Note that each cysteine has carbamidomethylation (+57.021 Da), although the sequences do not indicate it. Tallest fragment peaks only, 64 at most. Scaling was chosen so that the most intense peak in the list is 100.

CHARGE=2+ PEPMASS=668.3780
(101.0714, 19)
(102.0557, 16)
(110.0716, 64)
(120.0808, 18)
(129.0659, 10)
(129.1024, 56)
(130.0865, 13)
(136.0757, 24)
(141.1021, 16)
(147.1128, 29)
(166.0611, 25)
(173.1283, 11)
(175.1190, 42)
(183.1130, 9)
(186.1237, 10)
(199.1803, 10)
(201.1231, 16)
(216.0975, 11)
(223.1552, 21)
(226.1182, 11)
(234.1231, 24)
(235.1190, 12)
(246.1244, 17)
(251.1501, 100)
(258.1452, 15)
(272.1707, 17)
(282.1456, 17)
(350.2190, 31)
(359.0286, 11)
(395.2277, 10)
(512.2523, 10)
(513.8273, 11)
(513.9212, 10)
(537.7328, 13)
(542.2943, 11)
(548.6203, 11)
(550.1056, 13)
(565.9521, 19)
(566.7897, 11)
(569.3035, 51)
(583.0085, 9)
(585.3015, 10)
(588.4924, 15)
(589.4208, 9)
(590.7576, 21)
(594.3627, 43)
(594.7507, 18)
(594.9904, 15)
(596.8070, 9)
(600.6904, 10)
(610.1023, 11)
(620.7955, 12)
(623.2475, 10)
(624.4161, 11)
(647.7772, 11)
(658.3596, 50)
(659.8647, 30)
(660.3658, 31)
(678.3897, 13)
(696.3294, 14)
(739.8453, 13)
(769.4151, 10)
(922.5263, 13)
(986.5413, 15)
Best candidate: LHVSQIPPM(ox)AVK
How sure: probable
Modifications: oxidation on M9; Intensity explained: 42%; Protein match: Pre-mRNA cleavage complex 2 protein Pcf11 (PCF11, O94913); Protein positions: 256-267; Protein's organism: Homo sapiens; Precursor neutral mass: 1334.741 Da; Stretches of unproven order: L1-H2, S4-I6, P7-V11
Peak assignments:
101.0714  Q immonium
110.0716  H immonium
129.1024  y1-H2O+
130.0865  y1-NH3+
147.1128  y1+
223.1552  a2+
251.1501  b2+
350.2190  b3+
512.2523  int PPM(ox)AV
594.3627  y6-CH4SO+
658.3596  y6+
659.8647  prec-NH3++
660.3658  prec-NH3++ 13C
678.3897  b6+
986.5413  y9+

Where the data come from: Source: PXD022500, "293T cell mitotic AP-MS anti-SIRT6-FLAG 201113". Origin (species): Homo sapiens. The sample: strain: HEK293T; material: cells; treatment: paclitaxel (mitotic arrest); time: mitosis; medium: DMEM with 10% fetal bovine serum; extract: anti-FLAG immunoprecipitation, in-gel digest. Enzymatic digestion was performed using trypsin. Data were collected with HCD fragmentation on Q Exactive HF.